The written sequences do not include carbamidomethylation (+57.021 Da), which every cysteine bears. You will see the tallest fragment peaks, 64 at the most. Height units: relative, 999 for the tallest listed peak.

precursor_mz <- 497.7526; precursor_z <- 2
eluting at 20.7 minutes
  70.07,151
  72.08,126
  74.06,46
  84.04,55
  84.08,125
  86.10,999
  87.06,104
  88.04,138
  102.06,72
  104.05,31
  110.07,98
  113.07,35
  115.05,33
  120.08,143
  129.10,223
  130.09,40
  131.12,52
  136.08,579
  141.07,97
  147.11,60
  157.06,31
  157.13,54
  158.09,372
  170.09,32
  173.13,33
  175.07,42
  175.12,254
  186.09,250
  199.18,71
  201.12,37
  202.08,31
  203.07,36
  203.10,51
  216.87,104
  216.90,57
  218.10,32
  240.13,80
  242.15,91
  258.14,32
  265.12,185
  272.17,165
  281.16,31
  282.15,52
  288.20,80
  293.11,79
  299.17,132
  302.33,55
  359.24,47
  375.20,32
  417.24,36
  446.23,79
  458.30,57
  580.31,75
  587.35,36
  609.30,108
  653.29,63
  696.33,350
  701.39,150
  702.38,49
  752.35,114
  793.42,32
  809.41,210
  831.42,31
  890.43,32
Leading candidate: NALSYAAER 99%
Modifications: none; Mass error: +2.7 ppm; Share of listed intensity explained: 52%; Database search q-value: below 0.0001; Observed mass: 993.491 Da; Residues whose order the peaks leave open: N1-A2, A7-E8
Fragment ions:
84.04 Imm-E-H2O
86.10 Imm-L/I
87.06 a1
102.06 Imm-E
136.08 Imm-Y
158.09 a2
173.13 internal LS-CO
175.12 y1
186.09 b2
201.12 internal LS
281.16 b3-H2O
282.15 b3-NH3
299.17 b3
375.20 y3
446.23 y4
609.30 y5
696.33 y6
809.41 y7

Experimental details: Source species: Giardia duodenalis assemblage B. The sample: strain: WBC6; material: trophozoites; genotype: wild type (untransfected); medium: modified TYI-S-33. The protease here was trypsin. These are HCD spectra acquired on Q Exactive HF.